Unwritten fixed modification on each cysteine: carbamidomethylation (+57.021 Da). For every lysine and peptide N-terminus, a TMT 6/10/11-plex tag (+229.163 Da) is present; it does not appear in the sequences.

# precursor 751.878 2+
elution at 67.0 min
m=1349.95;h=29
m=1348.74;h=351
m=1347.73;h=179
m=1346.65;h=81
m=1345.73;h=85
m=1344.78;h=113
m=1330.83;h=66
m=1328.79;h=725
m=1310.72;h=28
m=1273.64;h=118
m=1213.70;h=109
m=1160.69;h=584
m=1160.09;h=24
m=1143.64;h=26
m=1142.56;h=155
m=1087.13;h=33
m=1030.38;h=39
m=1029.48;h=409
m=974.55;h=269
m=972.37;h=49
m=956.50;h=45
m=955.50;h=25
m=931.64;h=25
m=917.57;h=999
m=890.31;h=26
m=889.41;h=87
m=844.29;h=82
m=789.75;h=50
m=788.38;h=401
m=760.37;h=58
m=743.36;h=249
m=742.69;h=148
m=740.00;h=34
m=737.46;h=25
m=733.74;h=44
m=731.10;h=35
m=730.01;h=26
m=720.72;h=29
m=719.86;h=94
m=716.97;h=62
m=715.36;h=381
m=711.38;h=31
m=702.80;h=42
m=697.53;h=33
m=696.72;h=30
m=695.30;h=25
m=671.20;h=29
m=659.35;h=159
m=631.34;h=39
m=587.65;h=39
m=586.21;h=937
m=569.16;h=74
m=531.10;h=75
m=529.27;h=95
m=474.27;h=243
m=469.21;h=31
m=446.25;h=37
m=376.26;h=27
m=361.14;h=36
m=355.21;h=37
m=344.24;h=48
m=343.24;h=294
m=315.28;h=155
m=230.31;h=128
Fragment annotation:
  361.14 y3 +ADR
  529.27 y5 +PA
  586.21 y6 +G
  715.36 y7 +E
  844.29 y8 +E
  972.37 y9 +Q
  1029.48 y10 +G
  1160.69 y11 +M
  343.24 b1 +L
  474.27 b2 +M
  659.35 b4 +GQ
  788.38 b5 +E
  917.57 b6 +E
  974.55 b7 +G
  1142.56 b9 +PA
  1213.70 b10 +A
  1328.79 b11 +D
  955.50 y9-NH3
  956.50 b7-H2O
  1310.72 b11-H2O
  315.28 a1
  446.25 a2
  631.34 a4
  760.37 a5
  889.41 a6
  742.69 precursor-H2O++
  1030.38 y10 isotope
  1143.64 b9 isotope
Possible peptides:
1) LMGQEEGPAADR: 99%
Mods: only the fixed ones
Molecular formula: C59[13C]4H104N17[15N]O22S
Calculated monoisotopic mass: 1501.7398 Da
Species: Paratrimastix pyriformis
Neutral mass: 1501.741 Da
Residues whose order the peaks leave open: P8-A9

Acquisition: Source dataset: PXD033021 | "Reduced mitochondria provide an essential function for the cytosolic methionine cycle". The sample was obtained from Paratrimastix pyriformis. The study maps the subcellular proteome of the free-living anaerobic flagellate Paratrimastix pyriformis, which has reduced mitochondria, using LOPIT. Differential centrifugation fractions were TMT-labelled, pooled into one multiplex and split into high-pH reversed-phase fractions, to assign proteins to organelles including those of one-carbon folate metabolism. The sample: material: cells; tmt channels: differential centrifugation subcellular fractions (LOPIT). Proteins were subjected to digestion with trypsin. Mass spectrometer Orbitrap Fusion, fragmentation CID. Fragment tolerance: 0.5 m/z.